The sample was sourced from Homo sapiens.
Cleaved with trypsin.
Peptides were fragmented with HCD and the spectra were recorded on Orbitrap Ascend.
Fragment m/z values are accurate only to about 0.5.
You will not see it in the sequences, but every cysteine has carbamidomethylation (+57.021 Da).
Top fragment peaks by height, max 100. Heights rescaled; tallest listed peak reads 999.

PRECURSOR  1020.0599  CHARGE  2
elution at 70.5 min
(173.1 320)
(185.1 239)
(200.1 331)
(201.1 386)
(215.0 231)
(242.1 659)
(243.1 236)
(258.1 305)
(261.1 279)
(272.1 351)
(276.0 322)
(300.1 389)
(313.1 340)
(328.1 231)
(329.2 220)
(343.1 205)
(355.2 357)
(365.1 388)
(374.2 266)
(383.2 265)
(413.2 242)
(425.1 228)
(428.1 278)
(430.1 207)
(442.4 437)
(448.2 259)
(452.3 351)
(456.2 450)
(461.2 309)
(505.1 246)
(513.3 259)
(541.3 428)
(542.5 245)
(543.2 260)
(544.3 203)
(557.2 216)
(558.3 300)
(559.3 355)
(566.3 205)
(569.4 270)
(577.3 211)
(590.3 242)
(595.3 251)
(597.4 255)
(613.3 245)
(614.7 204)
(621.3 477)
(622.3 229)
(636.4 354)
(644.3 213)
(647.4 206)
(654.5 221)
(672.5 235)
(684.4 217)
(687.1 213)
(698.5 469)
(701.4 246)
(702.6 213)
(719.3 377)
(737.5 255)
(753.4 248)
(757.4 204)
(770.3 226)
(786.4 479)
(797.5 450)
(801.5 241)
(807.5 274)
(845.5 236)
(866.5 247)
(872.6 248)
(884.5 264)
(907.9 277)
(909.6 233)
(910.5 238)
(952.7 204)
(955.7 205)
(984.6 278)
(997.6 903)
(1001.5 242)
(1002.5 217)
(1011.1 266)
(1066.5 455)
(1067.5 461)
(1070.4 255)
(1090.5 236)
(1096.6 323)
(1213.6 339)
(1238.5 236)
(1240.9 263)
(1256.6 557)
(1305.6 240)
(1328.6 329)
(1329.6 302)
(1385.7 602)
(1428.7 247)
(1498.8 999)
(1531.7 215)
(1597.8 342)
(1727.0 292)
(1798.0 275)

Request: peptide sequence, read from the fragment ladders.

Precursor m/z 1020.0599, charge 2+, neutral mass 2038.105 Da.

The y series goes from the C-terminus, and its starting value is water plus a proton (19.018):
y(n) 355.2: +336.2 = a gap of unknown composition
y(n) 456.2: +101.0 = T
y(n) 569.4: +113.2 = L/I
y(n) 698.5: +129.1 = E
y(n) 797.5: +99.0 = V
y(n) 910.5: +113.0 = L/I
y(n) 997.6: +87.1 = S
y(n) 1096.6: +99.0 = V
y(n) 1256.6: +160.0 = C(+57.02)
y(n) 1385.7: +129.1 = E
y(n) 1498.8: +113.1 = L/I
y(n) 1597.8: +99.0 = V
y(n) 1727.0: +129.2 = E
y(n) 1798.0: +71.0 = A
How far from the last y ion to MH+? 241.1 = possibly K/Q + L/I

Take a proton (1.007) as the start and read the b series from the N-terminus:
b2 242.1: +241.1 = possibly K/Q + L/I
b3 313.1: +71.0 = A
b4 442.4: +129.3 = E
b5 541.3: +98.9 = V
b6 654.5: +113.2 = L/I

So far the sequence reads <gap 241.1>AEVLECVSLVELT<gap 336.2>, with masses in place of the unread parts. L is written for L/I.

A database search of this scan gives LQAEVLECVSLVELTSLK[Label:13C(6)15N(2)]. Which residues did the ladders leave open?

LQ weighs 241.143, for the gap of 241.1.
SLK[Label:13C(6)15N(2)] weighs 336.225, for the gap of 336.2.
The whole peptide comes to 2038.111 Da, against 2038.105 measured.

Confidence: 99%
Peaks accounted for: b2 at 242.1, b3 at 313.1, y3 at 355.2, b4-NH3 at 425.1, b4 at 442.4, y4 at 456.2, a5 at 513.3, b5 at 541.3, y5 at 569.4, b6-H2O at 636.4, b6 at 654.5, y6 at 698.5, y7 at 797.5, y8 at 910.5, y9 at 997.6, prec-H2O²⁺ at 1011.1, y10 at 1096.6, y11 at 1256.6, y12 at 1385.7, y13 at 1498.8, y14 at 1597.8, y15 at 1727.0, y16 at 1798.0